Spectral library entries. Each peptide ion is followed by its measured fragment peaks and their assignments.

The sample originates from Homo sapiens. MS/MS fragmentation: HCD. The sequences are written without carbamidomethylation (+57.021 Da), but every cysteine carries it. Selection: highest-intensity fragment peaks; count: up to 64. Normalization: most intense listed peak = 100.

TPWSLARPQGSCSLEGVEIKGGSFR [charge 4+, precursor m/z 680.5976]
BEGIN PEAKS
110.0712; 22
115.0859; 5
120.0805; 34 F immonium
125.0706; 14
127.0864; 6
129.1019; 100
130.0646; 13
132.0806; 8
133.0425; 21 C(cam) immonium
136.0753; 17
147.1121; 7
153.1014; 5
155.0810; 11
159.0911; 82 W immonium
170.0594; 7
171.1122; 58 a2
173.1284; 8
175.1183; 14 y1
199.1069; 31 b2
242.1858; 6 int(IK)
256.1436; 20 int(PW-CO)
284.1384; 23 int(PW)
326.1810; 13 y6++
360.1871; 5
371.1701; 5 int(PWS)
382.7225; 17 y7++
385.1843; 10 b3
438.2394; 11 y8-H2O++
447.2438; 7 y8++
466.2386; 9 y4
472.2144; 7 b4
523.2605; 82 y5
525.2882; 18 y10++
581.3087; 7
589.8099; 7 y11++
650.8268; 5
651.3550; 43 y6
655.3329; 25 y24++++
655.5811; 28 y24++++ isotope
664.3243; 6
672.3259; 8
676.3406; 7 p-NH3++++
688.6782; 6 y19+++
689.8650; 5 y13++
712.3585; 18 y20+++
713.0227; 8
714.8395; 5 b13++
715.3369; 6 b13++ isotope
730.3585; 7
750.0503; 22 y21+++
764.4398; 26 y7
773.0627; 7
779.0639; 71 y22+++
813.8897; 7
835.4154; 9
840.3894; 6
841.0878; 48 y23+++
864.4095; 8 b16++
872.4595; 6
873.4503; 7
893.4785; 29 y8
926.4761; 7
1049.5699; 22 y10
1178.6113; 12 y11
END PEAKS
Assignment confidence: 0.99